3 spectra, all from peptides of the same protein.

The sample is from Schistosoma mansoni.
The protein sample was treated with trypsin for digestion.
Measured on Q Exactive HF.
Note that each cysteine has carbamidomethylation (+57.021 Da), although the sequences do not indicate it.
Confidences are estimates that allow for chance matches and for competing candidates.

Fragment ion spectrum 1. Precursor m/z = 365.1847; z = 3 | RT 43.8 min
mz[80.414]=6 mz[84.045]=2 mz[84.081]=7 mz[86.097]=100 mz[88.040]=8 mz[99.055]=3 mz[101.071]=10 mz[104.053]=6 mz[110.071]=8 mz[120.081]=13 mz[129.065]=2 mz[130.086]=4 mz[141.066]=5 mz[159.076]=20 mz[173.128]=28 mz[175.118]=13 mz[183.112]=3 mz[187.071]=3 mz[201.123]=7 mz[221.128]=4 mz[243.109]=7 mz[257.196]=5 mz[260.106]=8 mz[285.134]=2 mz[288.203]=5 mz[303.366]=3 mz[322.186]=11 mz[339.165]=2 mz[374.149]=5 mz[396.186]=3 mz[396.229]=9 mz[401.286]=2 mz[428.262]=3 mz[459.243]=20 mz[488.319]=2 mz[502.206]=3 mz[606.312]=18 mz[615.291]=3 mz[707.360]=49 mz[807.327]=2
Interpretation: DATVTFHFR
Probability: 99%
Assigned peaks: 88.040 [a1], 110.071 [immonium H], 120.081 [immonium F], 159.076 [a2], 175.118 [y1], 187.071 [b2], 322.186 [y2], 459.243 [y3], 606.312 [y4], 707.360 [y5]

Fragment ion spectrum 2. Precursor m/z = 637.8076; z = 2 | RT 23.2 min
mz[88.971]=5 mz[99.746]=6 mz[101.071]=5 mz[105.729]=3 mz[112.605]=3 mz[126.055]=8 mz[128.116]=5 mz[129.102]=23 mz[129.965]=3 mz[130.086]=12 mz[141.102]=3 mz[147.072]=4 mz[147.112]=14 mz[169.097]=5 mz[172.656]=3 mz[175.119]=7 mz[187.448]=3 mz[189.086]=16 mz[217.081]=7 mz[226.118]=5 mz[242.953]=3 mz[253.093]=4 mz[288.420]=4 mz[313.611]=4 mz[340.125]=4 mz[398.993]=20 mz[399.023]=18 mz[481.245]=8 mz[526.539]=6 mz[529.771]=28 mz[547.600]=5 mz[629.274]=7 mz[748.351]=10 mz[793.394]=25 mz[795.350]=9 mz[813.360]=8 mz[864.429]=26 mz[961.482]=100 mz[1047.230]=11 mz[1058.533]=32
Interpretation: SEPPATTEESVK
Probability: 99%
Assigned peaks: 129.102 [y1-H2O], 130.086 [y1-NH3], 141.102 [internal PA-CO], 147.112 [y1], 169.097 [internal PA], 189.086 [a2], 217.081 [b2], 481.245 [y9 2+], 529.771 [y10 2+], 629.274 [internal PATTEE], 793.394 [y7], 795.350 [b8-H2O], 813.360 [b8], 864.429 [y8], 961.482 [y9], 1058.533 [y10]

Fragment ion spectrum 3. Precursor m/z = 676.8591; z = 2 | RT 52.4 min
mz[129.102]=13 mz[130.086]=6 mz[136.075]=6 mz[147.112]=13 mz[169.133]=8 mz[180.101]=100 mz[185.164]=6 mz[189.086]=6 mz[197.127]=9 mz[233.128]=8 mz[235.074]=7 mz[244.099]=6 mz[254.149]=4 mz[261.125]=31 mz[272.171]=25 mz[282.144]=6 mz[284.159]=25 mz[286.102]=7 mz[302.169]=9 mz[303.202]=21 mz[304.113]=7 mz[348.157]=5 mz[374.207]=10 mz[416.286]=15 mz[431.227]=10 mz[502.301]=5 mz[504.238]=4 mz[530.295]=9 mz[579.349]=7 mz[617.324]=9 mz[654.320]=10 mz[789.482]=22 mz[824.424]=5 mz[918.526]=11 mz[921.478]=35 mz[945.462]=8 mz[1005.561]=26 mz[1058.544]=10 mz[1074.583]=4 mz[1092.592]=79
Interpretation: IM[Oxidation]SSEIPYIGVK
Probability: 99%
Assigned peaks: 129.102 [y1-H2O], 130.086 [y1-NH3], 136.075 [immonium Y], 147.112 [y1], 197.127 [b2-CH4SO], 233.128 [a2], 235.074 [internal M[Oxidation]S], 261.125 [b2], 284.159 [b3-CH4SO], 286.102 [internal SSE-H2O], 303.202 [y3], 304.113 [internal SSE], 348.157 [b3], 374.207 [internal IPY], 416.286 [y4], 431.227 [internal PYIG], 530.295 [internal PYIGV], 579.349 [y5], 789.482 [y7], 918.526 [y8], 1005.561 [y9], 1074.583 [y10-H2O], 1092.592 [y10]
Another precursor seems to contribute: TSLVPTDEKIDNVLNDGAK (3+), giving 189.086 [b2], 302.169 [b3], 504.238 [y5], 617.324 [y6], 945.462 [y9], 1058.544 [y10]

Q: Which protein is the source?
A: TGc domain-containing protein (A0A5K4F232).

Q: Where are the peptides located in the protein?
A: SEPPATTEESVK (48-59), DATVTFHFR (458-466), IMSSEIPYIGVK (876-887).

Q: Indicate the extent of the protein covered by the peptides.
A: The sequence coverage is 33 of 917 residues, equal to 4%.